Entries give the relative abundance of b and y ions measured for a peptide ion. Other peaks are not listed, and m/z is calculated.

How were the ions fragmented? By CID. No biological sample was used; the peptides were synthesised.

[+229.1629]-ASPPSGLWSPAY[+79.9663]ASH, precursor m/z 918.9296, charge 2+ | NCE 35
301.207 / 0.070 b1
314.146 / 0.050 y3
388.239 / 0.330 b2
406.652 / 0.010 y7++
485.292 / 0.050 b3
499.692 / 0.030 y8++
556.234 / 0.070 y9++
557.176 / 0.170 y4
582.345 / 0.010 b4
584.745 / 0.100 y10++
628.213 / 0.090 y5
669.377 / 0.140 b5
676.787 / 0.020 y12++
725.265 / 0.900 y6
726.398 / 0.390 b6
768.830 / 0.100 y14++
812.297 / 0.690 y7
839.482 / 0.840 b7
998.377 / 0.280 y8
1025.562 / 0.730 b8
1111.461 / 0.140 y9
1112.594 / 1.000 b9
1168.482 / 0.070 y10
1209.646 / 0.060 b10
1255.514 / 0.090 y11
1280.684 / 0.120 b11
1352.567 / 0.090 y12
1449.620 / 0.310 y13
1523.713 / 0.140 b12
1536.652 / 0.050 y14
1594.750 / 0.150 b13
1681.782 / 0.090 b14

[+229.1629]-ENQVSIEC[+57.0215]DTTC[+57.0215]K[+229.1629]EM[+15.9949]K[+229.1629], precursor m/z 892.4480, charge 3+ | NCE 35
359.213 / 0.083 b1
376.276 / 0.100 y1
473.256 / 0.150 b2
523.311 / 0.100 y2
585.325 / 0.067 y5++
601.314 / 0.250 b3
635.849 / 0.067 y6++
652.354 / 0.050 y3
686.372 / 1.000 y7++
700.383 / 0.300 b4
743.886 / 0.083 y8++
787.415 / 0.167 b5
823.901 / 0.267 y9++
900.499 / 0.100 b6
944.965 / 0.067 y11++
988.481 / 0.350 y12++
1009.612 / 0.033 y4
1012.495 / 0.250 b13++
1029.541 / 0.250 b7
1038.015 / 0.167 y13++
1077.016 / 0.550 b14++
1102.044 / 0.033 y14++
1150.534 / 0.233 b15++
1159.066 / 0.133 y15++
1169.642 / 0.050 y5
1189.572 / 0.050 b8
1270.690 / 0.033 y6
1304.599 / 0.700 b9
1405.647 / 0.033 b10
1506.694 / 0.017 b11

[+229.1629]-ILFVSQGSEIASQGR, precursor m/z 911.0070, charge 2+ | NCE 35
343.254 / 0.350 b1
360.199 / 0.020 y3
447.231 / 0.080 y4
456.338 / 0.510 b2
518.268 / 0.130 y5
603.407 / 0.690 b3
631.352 / 0.250 y6
702.475 / 0.630 b4
739.884 / 0.030 y14++
760.395 / 0.090 y7
789.507 / 0.210 b5
847.427 / 0.120 y8
904.448 / 0.200 y9
917.566 / 0.070 b6
974.587 / 0.080 b7
1032.507 / 0.170 y10
1061.619 / 0.100 b8
1119.539 / 1.000 y11
1190.662 / 0.240 b9
1218.607 / 0.560 y12
1303.746 / 0.170 b10
1365.676 / 0.620 y13
1374.783 / 0.150 b11
1461.815 / 0.090 b12
1478.760 / 0.690 y14
1589.874 / 0.020 b13
1646.895 / 0.060 b14

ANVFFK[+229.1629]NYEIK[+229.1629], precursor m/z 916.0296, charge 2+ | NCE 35
376.276 / 1.000 y1
489.360 / 0.880 y2
579.293 / 0.010 b5
607.332 / 0.030 b8++
618.402 / 0.620 y3
671.853 / 0.030 b9++
700.421 / 0.060 y7++
728.395 / 0.190 b10++
773.955 / 0.030 y8++
880.511 / 0.040 y10++
895.509 / 0.070 y5
1213.657 / 0.600 b8
1342.699 / 0.480 b9
1455.783 / 0.610 b10

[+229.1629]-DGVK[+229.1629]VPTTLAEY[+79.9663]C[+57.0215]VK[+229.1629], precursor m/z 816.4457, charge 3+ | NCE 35
345.197 / 0.200 b1
376.276 / 0.520 y1
402.219 / 0.060 b2
429.776 / 0.230 b4++
439.706 / 0.010 y4++
475.344 / 0.180 y2
479.310 / 0.660 b5++
501.287 / 0.100 b3
504.227 / 0.030 y5++
527.837 / 0.090 b6++
539.746 / 0.050 y6++
578.361 / 0.150 b7++
596.288 / 0.060 y7++
628.884 / 0.410 b8++
635.375 / 0.200 y3
646.812 / 0.070 y8++
685.426 / 0.910 b9++
697.335 / 0.030 y9++
720.945 / 0.480 b10++
745.862 / 0.140 y10++
785.466 / 1.000 b11++
795.396 / 0.380 y11++
858.545 / 0.140 b4
878.404 / 0.370 y4
906.981 / 0.210 b12++
957.613 / 0.360 b5
974.025 / 0.160 y12++
986.996 / 0.090 b13++
1007.447 / 0.150 y5
1023.559 / 0.040 y13++
1036.531 / 0.140 b14++
1052.070 / 0.600 y14++
1054.666 / 0.030 b6
1078.484 / 0.600 y6
1155.714 / 0.030 b7
1191.568 / 0.120 y7
1256.761 / 0.090 b8
1292.616 / 0.080 y8
1369.846 / 0.070 b9
1393.664 / 0.040 y9
1440.883 / 0.030 b10
1490.716 / 0.270 y10
1589.785 / 0.020 y11

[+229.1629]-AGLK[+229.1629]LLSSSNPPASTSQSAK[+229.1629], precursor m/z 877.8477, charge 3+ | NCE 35
301.207 / 0.010 b1
358.229 / 0.010 b2
376.276 / 0.090 y1
414.789 / 0.040 b4++
447.313 / 0.050 y2
469.261 / 0.030 y7++
471.313 / 0.090 b3
527.873 / 0.110 b6++
534.345 / 0.100 y3
553.306 / 0.060 y9++
571.389 / 0.100 b7++
601.833 / 0.520 y10++
614.905 / 0.080 b8++
658.421 / 0.110 b9++
662.403 / 0.060 y4
702.370 / 0.030 y12++
715.443 / 1.000 b10++
745.886 / 0.020 y13++
749.435 / 0.150 y5
763.969 / 0.220 b11++
789.402 / 0.010 y14++
812.495 / 0.040 b12++
828.571 / 0.040 b4
845.944 / 0.200 y15++
848.014 / 0.150 b13++
850.483 / 0.170 y6
891.530 / 0.040 b14++
902.486 / 0.010 y16++
937.515 / 0.150 y7
941.655 / 0.050 b5
985.570 / 0.040 b16++
1008.552 / 0.050 y8
1049.599 / 0.020 b17++
1054.739 / 0.040 b6
1081.115 / 0.030 y17++
1093.115 / 0.040 b18++
1105.605 / 0.230 y9
1128.634 / 0.060 b19++
1137.657 / 0.020 y18++
1141.771 / 0.030 b7
1166.168 / 0.050 y19++
1202.658 / 0.350 y10
1228.803 / 0.060 b8
1315.835 / 0.040 b9
1316.701 / 0.060 y11
1403.733 / 0.020 y12
1429.878 / 0.280 b10
1490.765 / 0.010 y13
1577.797 / 0.020 y14

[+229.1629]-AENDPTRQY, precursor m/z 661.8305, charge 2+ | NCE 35
301.207 / 0.315 b1
310.140 / 0.067 y2
430.250 / 0.674 b2
447.209 / 0.056 y7++
466.241 / 0.169 y3
507.264 / 0.247 b7++
544.293 / 0.742 b3
567.289 / 0.045 y4
571.294 / 0.270 b8++
664.341 / 1.000 y5
756.373 / 0.022 b5
779.368 / 0.022 y6
857.420 / 0.090 b6
893.411 / 0.124 y7
1013.521 / 0.022 b7
1022.454 / 0.056 y8

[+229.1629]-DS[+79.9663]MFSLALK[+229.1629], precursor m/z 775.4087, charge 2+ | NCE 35
345.197 / 0.560 b1
376.276 / 0.660 y1
454.294 / 0.020 y6++
489.360 / 0.610 y2
512.195 / 0.250 b2
560.397 / 0.520 y3
603.314 / 0.050 y8++
643.236 / 0.050 b3
673.481 / 0.460 y4
760.513 / 0.600 y5
790.304 / 0.270 b4
877.336 / 0.040 b5
907.581 / 0.530 y6
990.421 / 0.070 b6
1038.622 / 1.000 y7
1061.458 / 0.250 b7
1174.542 / 0.300 b8
1205.620 / 0.320 y8

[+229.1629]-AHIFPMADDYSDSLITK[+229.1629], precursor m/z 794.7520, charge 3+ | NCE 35
301.207 / 0.010 b1
349.713 / 0.010 b4++
376.276 / 0.250 y1
398.239 / 0.010 b5++
438.266 / 0.020 b2
463.760 / 0.010 b6++
477.323 / 0.760 y2
499.278 / 0.030 b7++
551.350 / 0.080 b3
556.792 / 0.040 b8++
590.407 / 0.740 y3
614.305 / 0.190 b9++
693.354 / 0.020 y10++
695.837 / 0.140 b10++
698.419 / 0.190 b4
703.492 / 0.100 y4
728.872 / 0.010 y11++
739.353 / 0.140 b11++
840.382 / 0.360 b13++
842.919 / 0.070 y13++
896.924 / 0.680 b14++
905.551 / 0.070 y6
916.453 / 0.010 y14++
926.512 / 0.020 b6
953.466 / 1.000 b15++
992.583 / 0.080 y7
997.549 / 0.020 b7
1003.990 / 0.320 b16++
1112.576 / 0.020 b8
1155.646 / 0.020 y8
1227.603 / 0.020 b9

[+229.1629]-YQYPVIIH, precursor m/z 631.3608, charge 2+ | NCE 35
269.161 / 0.210 y2
382.245 / 0.070 y3
393.234 / 0.020 b1
521.292 / 0.110 b2
578.366 / 0.060 y5
684.355 / 0.260 b3
741.429 / 0.010 y6
781.408 / 0.010 b4
880.477 / 0.520 b5
993.561 / 0.790 b6
1106.645 / 1.000 b7